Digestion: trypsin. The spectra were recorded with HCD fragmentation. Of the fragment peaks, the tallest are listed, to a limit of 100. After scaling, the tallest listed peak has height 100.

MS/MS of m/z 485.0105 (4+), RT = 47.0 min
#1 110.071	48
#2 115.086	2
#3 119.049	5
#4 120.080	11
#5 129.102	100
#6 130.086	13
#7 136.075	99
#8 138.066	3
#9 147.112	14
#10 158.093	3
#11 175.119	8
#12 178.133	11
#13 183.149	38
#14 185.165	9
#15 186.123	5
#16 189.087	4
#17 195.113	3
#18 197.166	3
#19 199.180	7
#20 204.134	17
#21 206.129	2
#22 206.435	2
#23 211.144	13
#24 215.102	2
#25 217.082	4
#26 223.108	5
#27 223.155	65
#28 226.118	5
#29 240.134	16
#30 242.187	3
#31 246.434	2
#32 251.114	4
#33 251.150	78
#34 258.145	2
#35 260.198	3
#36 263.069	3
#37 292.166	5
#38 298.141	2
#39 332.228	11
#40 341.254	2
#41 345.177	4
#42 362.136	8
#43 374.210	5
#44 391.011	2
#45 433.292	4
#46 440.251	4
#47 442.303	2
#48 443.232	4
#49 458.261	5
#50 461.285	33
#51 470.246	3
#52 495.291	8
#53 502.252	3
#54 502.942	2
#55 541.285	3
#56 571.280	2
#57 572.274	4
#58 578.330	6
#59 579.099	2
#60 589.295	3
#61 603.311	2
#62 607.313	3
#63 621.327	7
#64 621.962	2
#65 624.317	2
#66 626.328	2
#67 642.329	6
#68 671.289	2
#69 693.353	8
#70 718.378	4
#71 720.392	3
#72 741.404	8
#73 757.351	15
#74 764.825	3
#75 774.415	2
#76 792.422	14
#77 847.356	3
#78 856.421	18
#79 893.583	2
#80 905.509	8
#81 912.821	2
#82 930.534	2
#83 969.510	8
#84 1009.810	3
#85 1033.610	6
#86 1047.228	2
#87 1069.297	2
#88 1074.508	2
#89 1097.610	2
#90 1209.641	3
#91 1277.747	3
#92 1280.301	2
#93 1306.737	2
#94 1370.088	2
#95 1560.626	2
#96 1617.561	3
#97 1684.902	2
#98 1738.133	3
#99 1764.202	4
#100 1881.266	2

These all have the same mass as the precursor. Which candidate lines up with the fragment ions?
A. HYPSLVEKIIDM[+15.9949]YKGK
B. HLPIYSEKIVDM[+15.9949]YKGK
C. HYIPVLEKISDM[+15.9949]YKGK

The answer is B, HLPIYSEKIVDM[+15.9949]YKGK.

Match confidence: 99%
Ion assignments: y1 at 147.112, y2 at 204.134, y3 at 332.228, y4 at 495.291, y5 at 642.329, y6 at 757.351, y7 at 856.421, y8 at 969.510, b2 at 251.150, b4 at 461.285, y1-H2O at 129.102, y1-NH3 at 130.086, y2-H2O at 186.123, y5-CH4SO at 578.330, y6-CH4SO at 693.353, y7-CH4SO at 792.422, y8-CH4SO at 905.509, a2 at 223.155, a4 at 433.292, internal LP-CO at 183.149, internal SE-CO at 189.087, internal LP at 211.144, internal VD at 215.102, internal SE at 217.082, internal EK-H2O at 240.134, internal KI at 242.187, internal EK at 258.145, internal DM[+15.9949] at 263.069, internal YK at 292.166, internal KIV at 341.254, internal SEK at 345.177, internal VDM[+15.9949] at 362.136, internal PIY at 374.210, internal SEKI at 458.261, internal PIYSEK at 718.378, immonium H at 110.071, immonium Y at 136.075